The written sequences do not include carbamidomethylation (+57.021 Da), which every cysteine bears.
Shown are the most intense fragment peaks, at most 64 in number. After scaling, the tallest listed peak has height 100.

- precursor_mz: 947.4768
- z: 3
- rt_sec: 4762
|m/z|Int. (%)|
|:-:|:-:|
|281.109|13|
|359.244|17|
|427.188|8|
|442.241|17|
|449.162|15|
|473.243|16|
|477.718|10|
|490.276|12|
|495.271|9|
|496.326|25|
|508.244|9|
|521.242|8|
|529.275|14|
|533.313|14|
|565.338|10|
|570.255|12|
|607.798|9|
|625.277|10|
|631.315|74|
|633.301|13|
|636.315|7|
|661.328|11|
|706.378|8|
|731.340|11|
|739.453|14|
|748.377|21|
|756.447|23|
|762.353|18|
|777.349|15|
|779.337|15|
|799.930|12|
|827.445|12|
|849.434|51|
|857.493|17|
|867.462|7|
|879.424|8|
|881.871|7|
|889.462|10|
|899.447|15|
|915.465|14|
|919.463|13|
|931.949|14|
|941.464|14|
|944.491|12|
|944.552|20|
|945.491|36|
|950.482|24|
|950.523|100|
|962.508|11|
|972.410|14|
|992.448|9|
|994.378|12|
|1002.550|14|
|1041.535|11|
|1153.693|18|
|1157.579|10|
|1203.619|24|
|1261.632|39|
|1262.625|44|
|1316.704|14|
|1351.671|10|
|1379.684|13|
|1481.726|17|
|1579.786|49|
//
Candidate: SILESILTEAM(ox)FEVPDSITEGSQSIK [90%]
Chemical formula: C123H202N28O46S; Intensity explained: 37%; Cleavages seen: 7 of 25; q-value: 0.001; Precursor neutral mass: 2839.409 Da; Order not shown by the fragments: S1-L7, E9-F12, E13-V14, P15-S17, E20-K26
Fragment assignments: 748.377 is y7, 849.434 is y8, 962.508 is y9, 1261.632 is y12, 631.315 is y12^2, 992.448 is y18^2, 756.447 is b7, 857.493 is b8, 1351.671 is b12, 1579.786 is b14, 944.491 is y9-18, 945.491 is y9-17, 473.243 is y9-17^2, 941.464 is p-18^3, 1262.625 is y12+i

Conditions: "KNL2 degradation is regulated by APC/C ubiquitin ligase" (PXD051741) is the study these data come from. The sample analysed here came from Arabidopsis thaliana. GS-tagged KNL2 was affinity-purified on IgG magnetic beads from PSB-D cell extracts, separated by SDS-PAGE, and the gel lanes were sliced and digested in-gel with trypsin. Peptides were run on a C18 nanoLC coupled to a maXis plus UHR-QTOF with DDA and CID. Experimental condition: extract: IgG bead affinity purification, in-gel tryptic digest. The proteins were cleaved with trypsin. The mass spectrometer was maXis.